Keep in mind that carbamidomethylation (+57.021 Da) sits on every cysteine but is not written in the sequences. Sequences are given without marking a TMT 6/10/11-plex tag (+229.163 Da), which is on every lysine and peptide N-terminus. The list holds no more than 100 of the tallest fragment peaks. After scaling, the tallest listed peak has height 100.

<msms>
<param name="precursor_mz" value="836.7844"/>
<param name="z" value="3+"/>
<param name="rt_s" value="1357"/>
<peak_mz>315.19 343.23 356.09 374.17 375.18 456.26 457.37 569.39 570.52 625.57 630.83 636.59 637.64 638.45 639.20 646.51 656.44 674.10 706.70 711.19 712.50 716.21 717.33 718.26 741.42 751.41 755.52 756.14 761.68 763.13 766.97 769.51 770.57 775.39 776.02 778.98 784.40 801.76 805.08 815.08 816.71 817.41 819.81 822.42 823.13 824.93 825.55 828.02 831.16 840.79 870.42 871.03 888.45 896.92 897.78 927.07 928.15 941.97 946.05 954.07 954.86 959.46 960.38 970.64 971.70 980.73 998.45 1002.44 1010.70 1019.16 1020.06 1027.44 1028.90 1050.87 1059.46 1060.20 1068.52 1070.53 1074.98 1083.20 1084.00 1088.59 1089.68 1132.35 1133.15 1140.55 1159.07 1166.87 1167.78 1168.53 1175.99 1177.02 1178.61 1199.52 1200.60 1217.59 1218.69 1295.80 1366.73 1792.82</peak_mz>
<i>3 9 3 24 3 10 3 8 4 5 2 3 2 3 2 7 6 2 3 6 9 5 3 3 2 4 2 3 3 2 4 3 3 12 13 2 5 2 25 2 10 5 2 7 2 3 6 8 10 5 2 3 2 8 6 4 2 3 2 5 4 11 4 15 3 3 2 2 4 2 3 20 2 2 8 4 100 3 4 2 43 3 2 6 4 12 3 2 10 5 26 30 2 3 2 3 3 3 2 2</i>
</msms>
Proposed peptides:
* ILISLATGHREEGGENLDQAR | 0.99
Molecular formula: C103[13C]4H179N32[15N]O36 | Theoretical neutral mass: 2507.3295 Da | Mass error: +0.7 ppm | Explained intensity: 54% | Backbone bonds with an ion: 14 of 20 | Source protein: Annexin A6 (ANXA6, P08133) | Location: 500-520 | Taxon: Homo sapiens | Residues whose order the peaks leave open: A6-T7, G8-R10, G13-E15, Q19-A20
Assignments:
315.19  a1
343.23  b1
374.17  y3
375.18  y3 iso1
456.26  b2
457.37  b2 iso1
569.39  b3
570.52  b3 iso1
638.45  b4-H2O
646.51  b10²⁺
656.44  b4
712.50  b18³⁺
769.51  b5
775.39  b12²⁺ or y14-H2O²⁺
784.40  y14²⁺
831.16  precursor-H2O³⁺
896.92  b15²⁺
927.07  y17²⁺
954.07  b16²⁺
959.46  y9
960.38  y9 iso1
970.64  y18²⁺ or a8
1010.70  b17²⁺
1027.44  y19²⁺
1059.46  b18-H2O²⁺ or b18-NH3²⁺
1068.52  b18²⁺
1084.00  y20²⁺
1088.59  y10
1089.68  y10 iso1
1167.78  b20²⁺
1199.52  y11-H2O
1200.60  y11-H2O iso1
1217.59  y11
1218.69  y11 iso1

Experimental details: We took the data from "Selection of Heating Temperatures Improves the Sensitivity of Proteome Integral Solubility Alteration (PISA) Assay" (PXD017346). The specimen is from Homo sapiens. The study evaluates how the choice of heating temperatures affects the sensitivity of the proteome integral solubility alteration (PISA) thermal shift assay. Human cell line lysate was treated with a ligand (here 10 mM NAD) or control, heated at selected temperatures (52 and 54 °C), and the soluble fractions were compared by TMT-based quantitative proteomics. Sample details: material: cell line lysate. Protease used: trypsin. Acquisition: CID on Orbitrap Fusion. Fragments were measured at unit resolution, so match them within 0.5 m/z.